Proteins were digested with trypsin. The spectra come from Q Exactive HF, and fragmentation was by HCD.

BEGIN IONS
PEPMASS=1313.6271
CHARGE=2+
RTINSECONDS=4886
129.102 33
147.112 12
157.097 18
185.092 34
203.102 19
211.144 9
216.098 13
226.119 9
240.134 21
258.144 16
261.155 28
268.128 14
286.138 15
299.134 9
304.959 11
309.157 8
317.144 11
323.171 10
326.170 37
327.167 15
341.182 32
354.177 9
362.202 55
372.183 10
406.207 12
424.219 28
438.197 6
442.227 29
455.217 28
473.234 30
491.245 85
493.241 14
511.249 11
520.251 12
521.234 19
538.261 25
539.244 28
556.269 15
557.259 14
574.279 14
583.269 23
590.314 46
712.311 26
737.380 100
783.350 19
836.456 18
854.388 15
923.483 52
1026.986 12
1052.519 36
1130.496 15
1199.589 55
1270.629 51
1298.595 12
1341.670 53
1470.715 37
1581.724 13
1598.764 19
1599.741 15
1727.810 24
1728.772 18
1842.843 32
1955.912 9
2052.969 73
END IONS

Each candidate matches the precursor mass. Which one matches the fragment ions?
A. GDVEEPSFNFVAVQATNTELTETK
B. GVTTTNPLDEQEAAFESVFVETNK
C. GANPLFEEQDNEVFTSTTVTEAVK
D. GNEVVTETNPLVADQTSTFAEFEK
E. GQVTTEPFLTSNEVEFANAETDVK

Select B (GVTTTNPLDEQEAAFESVFVETNK). b and y ions matched: 1 for A, 22 for B, 1 for C, 1 for D and 1 for E.

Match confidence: confident
Identified fragments:
129.102  a2
147.112  y1
157.097  b2
185.092  internal TT-H2O
203.102  internal TT
211.144  internal PL
216.098  internal TN
240.134  b3-H2O
258.144  b3
261.155  y2
299.134  internal TTN-H2O
317.144  internal TTN
326.170  internal PLD
341.182  b4-H2O
362.202  y3
442.227  b5-H2O
473.234  y4-H2O
491.245  y4
556.269  b6-H2O
557.259  b6-NH3
574.279  b6
583.269  internal PLDEQ
590.314  y5
712.311  internal PLDEQE
737.380  y6
836.456  y7
923.483  y8
1026.986  y18^2+
1052.519  y9
1199.589  y10
1270.629  y11
1341.670  y12
1470.715  y13
1581.724  y14-NH3
1598.764  y14
1727.810  y15
1842.843  y16
1955.912  y17
2052.969  y18